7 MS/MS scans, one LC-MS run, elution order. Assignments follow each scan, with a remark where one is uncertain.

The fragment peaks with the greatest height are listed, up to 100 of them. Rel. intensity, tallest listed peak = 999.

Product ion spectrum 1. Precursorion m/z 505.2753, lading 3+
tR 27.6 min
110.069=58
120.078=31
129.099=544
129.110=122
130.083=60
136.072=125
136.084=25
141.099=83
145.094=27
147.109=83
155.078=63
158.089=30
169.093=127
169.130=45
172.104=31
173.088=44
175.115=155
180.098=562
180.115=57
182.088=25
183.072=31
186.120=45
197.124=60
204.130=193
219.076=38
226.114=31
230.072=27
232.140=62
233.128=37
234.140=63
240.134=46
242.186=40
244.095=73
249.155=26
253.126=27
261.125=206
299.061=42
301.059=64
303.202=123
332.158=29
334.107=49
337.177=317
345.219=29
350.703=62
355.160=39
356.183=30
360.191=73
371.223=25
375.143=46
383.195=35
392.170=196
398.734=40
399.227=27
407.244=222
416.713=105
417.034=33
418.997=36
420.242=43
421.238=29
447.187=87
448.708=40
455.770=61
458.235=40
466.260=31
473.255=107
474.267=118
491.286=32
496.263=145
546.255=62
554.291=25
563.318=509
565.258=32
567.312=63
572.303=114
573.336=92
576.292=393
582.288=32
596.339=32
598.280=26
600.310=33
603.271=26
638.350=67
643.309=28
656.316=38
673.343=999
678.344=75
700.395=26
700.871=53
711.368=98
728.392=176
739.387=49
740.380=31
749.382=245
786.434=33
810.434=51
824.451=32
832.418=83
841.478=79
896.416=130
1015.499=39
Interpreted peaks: 186.120 = b3++, 232.140 = y2, 242.186 = b2, 337.177 = y6++, 356.183 = b6-NH3++, 371.223 = b3, 375.143 = y3-NH3, 392.170 = y3, 421.238 = b7++, 572.303 = y10++, 576.292 = y5, 596.339 = b5-H2O, 656.316 = y6-NH3, 673.343 = y6, 700.395 = a6, 700.871 = y12++, 711.368 = b6-NH3, 728.392 = b6, 786.434 = y7, 824.451 = b7-NH3, 841.478 = b7, 1015.499 = y9
Top candidate: IKEKN[+0.9840]NLPAIC[+57.0215]GR
ID confidence: favoured
Runners-up: IKEKNN[+0.9840]LPAIC[+57.0215]GR [outside chance]

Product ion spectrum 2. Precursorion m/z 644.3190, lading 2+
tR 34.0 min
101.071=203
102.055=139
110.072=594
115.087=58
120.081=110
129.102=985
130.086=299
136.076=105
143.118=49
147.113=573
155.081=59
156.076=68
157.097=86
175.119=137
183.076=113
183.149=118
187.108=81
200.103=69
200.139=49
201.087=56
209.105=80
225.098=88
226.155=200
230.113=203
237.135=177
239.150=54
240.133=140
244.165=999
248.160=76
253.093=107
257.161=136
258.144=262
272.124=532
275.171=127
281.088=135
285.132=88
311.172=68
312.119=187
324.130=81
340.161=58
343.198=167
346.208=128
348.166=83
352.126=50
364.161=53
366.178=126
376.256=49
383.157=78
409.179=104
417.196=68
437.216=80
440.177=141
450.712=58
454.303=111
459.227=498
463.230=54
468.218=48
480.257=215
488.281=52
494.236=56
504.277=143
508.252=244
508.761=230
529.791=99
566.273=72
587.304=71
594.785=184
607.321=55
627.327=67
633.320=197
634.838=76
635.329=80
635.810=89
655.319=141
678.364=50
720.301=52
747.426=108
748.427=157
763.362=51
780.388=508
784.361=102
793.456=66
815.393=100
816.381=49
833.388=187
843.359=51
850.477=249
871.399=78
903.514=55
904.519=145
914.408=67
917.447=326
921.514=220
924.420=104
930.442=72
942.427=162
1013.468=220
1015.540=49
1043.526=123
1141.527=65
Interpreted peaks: 101.071 = imm. Q, 102.055 = imm. E, 110.072 = imm. H, 120.081 = imm. F, 129.102 = a2, 130.086 = y1-NH3, 147.113 = y1, 157.097 = b2, 200.103 = internal-AQ, 230.113 = internal-SAA, 237.135 = internal-VH, 257.161 = y2-H2O, 258.144 = y2-NH3, 272.124 = b3, 275.171 = y2, 285.132 = internal-HF, 346.208 = y3, 450.712 = y8-NH3++, 459.227 = y8++, 480.257 = a5, 504.277 = y5, 508.252 = b5, 508.761 = y9++, 566.273 = y10++, 594.785 = y11++, 627.327 = a6, 633.320 = y6, 635.810 = precursor-NH3++, 655.319 = b6, 763.362 = y7-NH3, 780.388 = y7, 784.361 = b7, 871.399 = b8, 917.447 = y8, 924.420 = b9-H2O, 942.427 = b9, 1013.468 = b10, 1141.527 = b11
Top candidate: VGDVHFESAAQK
ID confidence: secure
Calculated monoisotopic mass: 1286.6255 Da
Bonds covered: 11 of 11
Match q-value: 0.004
Protein: Bifunctional protein FolD (folD, Q2RIB4)
Location: 240-251
Peptide ends: one end was not made by the enzyme

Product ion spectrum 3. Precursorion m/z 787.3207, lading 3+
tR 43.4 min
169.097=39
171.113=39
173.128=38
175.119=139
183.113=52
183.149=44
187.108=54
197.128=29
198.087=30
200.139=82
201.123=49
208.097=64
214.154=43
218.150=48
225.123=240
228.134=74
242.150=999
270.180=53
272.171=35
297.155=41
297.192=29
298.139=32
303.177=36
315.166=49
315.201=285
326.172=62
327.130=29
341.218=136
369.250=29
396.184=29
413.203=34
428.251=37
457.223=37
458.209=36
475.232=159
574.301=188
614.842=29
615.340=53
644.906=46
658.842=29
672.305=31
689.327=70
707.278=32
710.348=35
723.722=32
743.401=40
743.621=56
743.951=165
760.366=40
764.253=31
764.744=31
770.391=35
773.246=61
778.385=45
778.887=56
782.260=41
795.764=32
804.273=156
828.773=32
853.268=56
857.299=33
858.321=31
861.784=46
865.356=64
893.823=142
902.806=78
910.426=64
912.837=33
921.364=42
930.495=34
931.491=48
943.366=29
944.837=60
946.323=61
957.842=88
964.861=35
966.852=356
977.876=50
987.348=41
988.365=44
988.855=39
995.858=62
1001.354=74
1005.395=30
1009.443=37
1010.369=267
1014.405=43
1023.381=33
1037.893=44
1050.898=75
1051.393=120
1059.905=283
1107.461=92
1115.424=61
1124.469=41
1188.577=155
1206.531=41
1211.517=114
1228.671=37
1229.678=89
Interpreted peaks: 169.097 = internal-PA, 187.108 = internal-VS, 200.139 = y2-H2O, 201.123 = y2-NH3, 214.154 = a2, 218.150 = y2, 225.123 = b2-NH3, 228.134 = internal-QV, 242.150 = b2, 297.155 = internal-QVS-H2O, 297.192 = y3-H2O, 315.166 = internal-QVS, 315.201 = y3, 341.218 = b3, 428.251 = b4, 457.223 = y4-H2O, 458.209 = y4-NH3, 475.232 = y4, 574.301 = y5, 672.305 = y6-NH3, 689.327 = y6, 760.366 = y7, 853.268 = y15-NH3++, 861.784 = y15++, 957.842 = y17-H2O++, 966.852 = y17++, 1010.369 = y18++, 1050.898 = y19-H2O++, 1051.393 = y19-NH3++, 1059.905 = y19++, 1115.424 = y20-NH3++
Top candidate: IQVSPLDC[+57.0215]TGC[+57.0215]GNC[+57.0215]ADVC[+57.0215]PAK with a calcium ion in place of two protons (+37.947 Da); the site is not settled
ID confidence: probable

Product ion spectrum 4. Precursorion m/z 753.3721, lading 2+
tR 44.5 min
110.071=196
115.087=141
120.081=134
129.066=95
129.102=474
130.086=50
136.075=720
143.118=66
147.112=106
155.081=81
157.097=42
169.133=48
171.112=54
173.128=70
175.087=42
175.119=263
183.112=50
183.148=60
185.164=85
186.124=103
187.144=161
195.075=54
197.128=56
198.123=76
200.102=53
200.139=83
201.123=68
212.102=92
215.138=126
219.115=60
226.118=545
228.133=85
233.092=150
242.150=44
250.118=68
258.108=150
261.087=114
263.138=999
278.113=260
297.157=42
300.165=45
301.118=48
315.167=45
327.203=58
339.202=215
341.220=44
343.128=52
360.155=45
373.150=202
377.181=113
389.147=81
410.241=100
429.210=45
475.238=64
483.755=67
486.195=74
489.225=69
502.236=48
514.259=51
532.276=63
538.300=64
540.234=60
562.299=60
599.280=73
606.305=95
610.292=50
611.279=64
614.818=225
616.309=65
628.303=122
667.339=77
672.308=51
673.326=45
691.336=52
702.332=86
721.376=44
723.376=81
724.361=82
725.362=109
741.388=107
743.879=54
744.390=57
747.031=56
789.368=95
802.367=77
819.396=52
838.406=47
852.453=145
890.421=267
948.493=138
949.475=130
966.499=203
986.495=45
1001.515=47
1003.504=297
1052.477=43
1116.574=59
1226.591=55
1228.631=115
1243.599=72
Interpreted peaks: 120.081 = imm. F, 136.075 = imm. Y, 250.118 = a2, 261.087 = b2-NH3, 263.138 = y2, 278.113 = b2, 297.157 = internal-EGK-H2O, 300.165 = internal-GKN, 315.167 = internal-EGK, 339.202 = internal-PQL, 360.155 = y3-NH3, 377.181 = y3, 410.241 = internal-PQLA, 429.210 = internal-EGKN, 486.195 = b4-NH3, 538.300 = internal-PQLAQ, 562.299 = y5, 599.280 = b5-NH3, 606.305 = y11-NH3++, 614.818 = y11++, 616.309 = b5, 667.339 = internal-PQLAQE, 673.326 = y6-H2O, 691.336 = y6, 802.367 = y7-NH3, 819.396 = y7, 890.421 = y8, 986.495 = y9-NH3, 1003.504 = y9, 1226.591 = b11-NH3, 1228.631 = y11, 1243.599 = b11
Top candidate: YNPQLAQEGKNPF
ID confidence: secure
Calculated monoisotopic mass: 1504.7310 Da
Bonds covered: 8 of 12
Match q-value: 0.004
Protein: Pyruvate:ferredoxin oxidoreductase (Moth_0064, Q2RMD6)
Location: 1103-1115
Peptide ends: one end was not made by the enzyme

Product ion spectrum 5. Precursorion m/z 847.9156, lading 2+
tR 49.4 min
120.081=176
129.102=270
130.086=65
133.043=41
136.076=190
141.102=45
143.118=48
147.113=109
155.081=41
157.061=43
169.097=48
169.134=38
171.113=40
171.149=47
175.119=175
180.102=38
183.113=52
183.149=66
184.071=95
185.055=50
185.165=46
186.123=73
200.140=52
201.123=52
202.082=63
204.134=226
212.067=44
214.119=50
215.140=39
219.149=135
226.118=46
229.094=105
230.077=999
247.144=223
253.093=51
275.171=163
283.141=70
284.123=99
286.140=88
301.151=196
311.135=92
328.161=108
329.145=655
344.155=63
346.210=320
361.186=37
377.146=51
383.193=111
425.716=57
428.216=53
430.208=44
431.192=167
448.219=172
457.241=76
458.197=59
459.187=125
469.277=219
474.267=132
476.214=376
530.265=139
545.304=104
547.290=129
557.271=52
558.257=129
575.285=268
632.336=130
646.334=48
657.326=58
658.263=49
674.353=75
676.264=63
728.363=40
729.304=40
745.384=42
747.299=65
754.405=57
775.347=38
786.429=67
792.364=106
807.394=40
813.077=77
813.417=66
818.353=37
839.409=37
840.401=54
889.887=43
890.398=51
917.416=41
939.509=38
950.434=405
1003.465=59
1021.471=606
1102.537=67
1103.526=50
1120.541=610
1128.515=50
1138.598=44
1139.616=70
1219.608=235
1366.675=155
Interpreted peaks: 120.081 = imm. F, 129.102 = y1-H2O, 130.086 = y1-NH3, 133.043 = imm. C(cam), 143.118 = internal-VA-CO, 147.113 = y1, 171.113 = internal-VA, 186.123 = y2-H2O, 202.082 = a2, 204.134 = y2, 212.067 = b2-H2O, 219.149 = internal-VF-CO, 230.077 = b2, 247.144 = internal-VF, 275.171 = y3, 301.151 = a3, 311.135 = b3-H2O, 328.161 = internal-QAAG, 329.145 = b3, 346.210 = y4, 448.219 = a4, 457.241 = y5-NH3, 459.187 = b4-NH3, 474.267 = y5, 476.214 = b4, 545.304 = y6, 547.290 = a5, 557.271 = b5-H2O, 558.257 = b5-NH3, 575.285 = b5, 632.336 = y7, 657.326 = b6-NH3, 674.353 = b6, 728.363 = b7-NH3, 745.384 = b7, 775.347 = y8-NH3, 792.364 = y8, 950.434 = y10, 1003.465 = y11-H2O, 1021.471 = y11, 1102.537 = y12-H2O, 1120.541 = y12, 1219.608 = y13, 1366.675 = y14
Top candidate: NN[+0.9840]VFVVATGC[+57.0215]SAQAAGK
ID confidence: probable
Calculated monoisotopic mass: 1693.8094 Da
Bonds covered: 14 of 16

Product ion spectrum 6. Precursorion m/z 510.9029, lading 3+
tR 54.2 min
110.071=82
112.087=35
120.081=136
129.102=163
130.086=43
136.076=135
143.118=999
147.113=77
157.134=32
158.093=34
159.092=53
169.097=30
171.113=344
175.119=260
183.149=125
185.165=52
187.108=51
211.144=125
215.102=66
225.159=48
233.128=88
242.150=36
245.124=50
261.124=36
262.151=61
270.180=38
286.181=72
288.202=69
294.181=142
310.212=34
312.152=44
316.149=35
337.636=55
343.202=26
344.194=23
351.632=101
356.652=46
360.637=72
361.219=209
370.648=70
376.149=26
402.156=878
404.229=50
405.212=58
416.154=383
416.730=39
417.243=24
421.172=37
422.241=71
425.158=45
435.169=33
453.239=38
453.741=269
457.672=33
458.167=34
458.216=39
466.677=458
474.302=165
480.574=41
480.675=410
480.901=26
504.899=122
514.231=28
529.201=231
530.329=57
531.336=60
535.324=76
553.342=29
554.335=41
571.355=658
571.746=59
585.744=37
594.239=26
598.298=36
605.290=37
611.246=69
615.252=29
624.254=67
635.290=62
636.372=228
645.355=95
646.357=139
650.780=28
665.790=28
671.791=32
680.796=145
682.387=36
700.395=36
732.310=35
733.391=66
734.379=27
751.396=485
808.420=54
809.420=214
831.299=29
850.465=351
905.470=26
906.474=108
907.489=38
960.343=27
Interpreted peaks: 112.087 = imm. R-NH3, 136.076 = imm. Y, 143.118 = a2, 158.093 = y1-NH3, 171.113 = b2, 175.119 = y1, 245.124 = y2-NH3, 262.151 = y2, 286.181 = y5++, 310.212 = internal-PLV, 344.194 = y3-NH3, 361.219 = y3, 474.302 = y4, 504.899 = precursor-H2O+++, 553.342 = y5-H2O, 554.335 = y5-NH3, 571.355 = y5, 615.252 = y10-H2O++, 624.254 = y10++, 671.791 = y11-H2O++, 680.796 = y11++, 682.387 = y6-H2O, 700.395 = y6, 831.299 = b7, 960.343 = b8
Top candidate: GILGYC[+57.0215]EEPLVSR with a calcium ion in place of two protons (+37.947 Da); the site is not settled
ID confidence: probable

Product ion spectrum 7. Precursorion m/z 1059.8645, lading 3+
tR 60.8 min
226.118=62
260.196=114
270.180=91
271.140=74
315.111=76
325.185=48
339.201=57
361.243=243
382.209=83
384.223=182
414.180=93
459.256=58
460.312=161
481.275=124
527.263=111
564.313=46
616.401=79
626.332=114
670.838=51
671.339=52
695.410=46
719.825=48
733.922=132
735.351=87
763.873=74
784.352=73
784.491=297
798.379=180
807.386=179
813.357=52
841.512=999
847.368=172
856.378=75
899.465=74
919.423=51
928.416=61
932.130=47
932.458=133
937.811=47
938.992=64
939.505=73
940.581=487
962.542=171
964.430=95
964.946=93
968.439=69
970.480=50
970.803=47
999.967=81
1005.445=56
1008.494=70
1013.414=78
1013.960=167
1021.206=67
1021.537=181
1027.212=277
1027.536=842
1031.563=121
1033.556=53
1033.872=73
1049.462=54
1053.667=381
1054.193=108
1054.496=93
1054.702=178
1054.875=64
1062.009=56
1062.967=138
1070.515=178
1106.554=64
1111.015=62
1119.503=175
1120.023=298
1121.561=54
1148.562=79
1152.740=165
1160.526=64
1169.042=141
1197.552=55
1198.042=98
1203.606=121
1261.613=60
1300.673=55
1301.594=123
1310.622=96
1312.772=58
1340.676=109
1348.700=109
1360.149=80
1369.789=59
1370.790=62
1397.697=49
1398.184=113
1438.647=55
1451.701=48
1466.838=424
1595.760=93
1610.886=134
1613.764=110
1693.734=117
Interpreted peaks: 226.118 = internal-GPA, 260.196 = y2, 270.180 = b3, 271.140 = internal-GVN, 315.111 = internal-PGC[+57.0215], 325.185 = internal-VGPA, 361.243 = y3, 384.223 = b4, 414.180 = internal-PGC[+57.0215]V, 460.312 = y4, 481.275 = b5, 527.263 = internal-PGC[+57.0215]VL, 616.401 = y6, 626.332 = internal-PGC[+57.0215]VLV, 670.838 = b13-H3PO4++, 671.339 = b13-H3PO4++ isotope, 719.825 = b13++, 733.922 = y15++, 735.351 = b14-H3PO4++, 763.873 = b15-H3PO4++, 784.352 = b14++, 784.491 = y8, 807.386 = b16-H3PO4++, 841.512 = y9, 847.368 = b16-H2O++, 856.378 = b16++, 938.992 = y19++, 940.581 = y10, 962.542 = b9, 964.430 = b19-H3PO4++, 1013.414 = b19++, 1013.960 = b20-H3PO4++, 1027.212 = precursor-H3PO4+++, 1031.563 = b10-H3PO4, 1053.667 = y11, 1054.193 = precursor-NH3+++, 1062.967 = b20++, 1070.515 = b21-H3PO4++, 1119.503 = b21++, 1148.562 = b23-H3PO4++, 1152.740 = y12, 1160.526 = b22-NH3++, 1169.042 = b22++, 1197.552 = b23++, 1203.606 = b12-H3PO4, 1301.594 = b12, 1312.772 = y13, 1340.676 = b13-H3PO4, 1348.700 = y27-H3PO4++, 1369.789 = y14, 1370.790 = y14 isotope, 1397.697 = y27++, 1438.647 = b13, 1466.838 = y15, 1610.886 = y17, 1613.764 = b16-H3PO4, 1693.734 = b16-H2O
Top candidate: LGVNPPIRDS[+79.9663]GDHEGSPGC[+57.0215]VLVGPAGVVTLK
ID confidence: secure
Calculated monoisotopic mass: 3176.5689 Da
Bonds covered: 19 of 30
Protein: Phosphate propanoyltransferase (Moth_1181, Q2RJ94)
Location: 86-116

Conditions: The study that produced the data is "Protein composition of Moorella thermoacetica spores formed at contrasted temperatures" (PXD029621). Sample origin: Moorella thermoacetica ATCC 39073. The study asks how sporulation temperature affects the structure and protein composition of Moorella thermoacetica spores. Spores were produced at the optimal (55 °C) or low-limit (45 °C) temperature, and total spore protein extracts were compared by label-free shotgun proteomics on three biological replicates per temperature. Spores lysed by bead beating, proteins given a short SDS-PAGE migration and in-gel trypsin digestion; nanoLC C18 75-min gradient on a Q Exactive Plus, data-dependent HCD, label-free spectral counting. The sample: strain: ATCC 39073; material: spores; treatment: sporulation at 55 °C; medium: meat liver agar; extract: total spore protein extract. Proteins were digested with trypsin. Mass spectrometer Exactive Plus, fragmentation HCD.